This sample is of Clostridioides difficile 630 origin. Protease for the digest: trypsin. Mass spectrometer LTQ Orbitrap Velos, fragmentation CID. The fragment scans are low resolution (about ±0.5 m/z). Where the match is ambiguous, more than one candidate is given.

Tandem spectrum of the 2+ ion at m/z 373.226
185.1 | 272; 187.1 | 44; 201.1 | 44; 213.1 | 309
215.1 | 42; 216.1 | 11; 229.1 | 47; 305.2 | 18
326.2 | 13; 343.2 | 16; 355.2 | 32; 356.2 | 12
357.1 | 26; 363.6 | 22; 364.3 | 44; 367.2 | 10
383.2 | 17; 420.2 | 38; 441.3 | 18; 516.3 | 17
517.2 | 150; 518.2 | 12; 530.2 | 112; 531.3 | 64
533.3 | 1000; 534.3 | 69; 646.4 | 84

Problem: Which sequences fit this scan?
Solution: VLLDGTK [fairly high, 95%]

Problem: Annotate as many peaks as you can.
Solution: 185.1 -> a2, 213.1 -> b2, 305.2 -> y3, 364.3 -> p-H2O++, 420.2 -> y4, 441.3 -> b4, 533.3 -> y5, 534.3 -> y5 isotope, 646.4 -> y6

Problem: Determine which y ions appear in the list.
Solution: y3, y4, y5 and y6.

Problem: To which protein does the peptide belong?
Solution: Peptidase, M24 family (CD630_22610, Q185D0), residues 268 to 274.

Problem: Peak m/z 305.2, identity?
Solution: Ion y3 is the peak at m/z 305.2: the last 3 residues (GTK), charge 1+.

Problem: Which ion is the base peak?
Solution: The signal at m/z 533.3 corresponds to y5, namely the last 5 residues (LDGTK), charge 1+.